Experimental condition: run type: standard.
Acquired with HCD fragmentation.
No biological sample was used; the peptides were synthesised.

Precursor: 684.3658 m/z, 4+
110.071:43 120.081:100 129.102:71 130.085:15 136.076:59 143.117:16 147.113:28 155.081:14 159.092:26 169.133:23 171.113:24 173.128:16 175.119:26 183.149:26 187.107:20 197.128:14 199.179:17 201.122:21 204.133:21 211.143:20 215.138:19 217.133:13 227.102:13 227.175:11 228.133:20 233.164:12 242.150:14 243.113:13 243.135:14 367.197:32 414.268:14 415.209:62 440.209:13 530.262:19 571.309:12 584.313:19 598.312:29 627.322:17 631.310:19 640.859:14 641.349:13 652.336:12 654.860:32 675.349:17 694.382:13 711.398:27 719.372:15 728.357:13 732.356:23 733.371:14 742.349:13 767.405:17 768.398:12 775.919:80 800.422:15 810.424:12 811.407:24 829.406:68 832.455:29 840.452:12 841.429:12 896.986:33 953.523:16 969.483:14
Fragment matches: 147.113 y1+ +K, 204.133 y2+ +G, 367.197 y3+ +Y, 530.262 y4+ +Y, 631.310 y5+ +T, 732.356 y6+ +T, 829.406 y7+ +P, 415.209 y7++, 171.113 b2+ +IG, 598.312 b11++, 654.860 b12++ +L, 711.398 b13++ +L, 775.919 b14++ +E, 832.455 b15++ +I, 896.986 b16++ +E, 953.523 b17++ +I, 129.102 y1-H2O+, 130.085 y1-NH3+, 187.107 y2-NH3+, 811.407 y7-H2O+, 767.405 b14-NH3++, 143.117 a2+, 183.149 int. IP-CO, 199.179 int. LL-CO, 211.143 int. IP, 215.138 int. LE-CO, 227.175 int. LL, 228.133 int. VQ, 243.135 int. LE, 110.071 imm. H, 120.081 imm. F, 136.076 imm. Y
What it could be:
1) IGVQVKFDGNHLLEIEIPTTYYGK (firm, 99%)
Modified residues: none | Molecular formula: C127H196N30O37 | Monoisotopic mass: 2733.4378 Da | Bonds covered: 14 of 23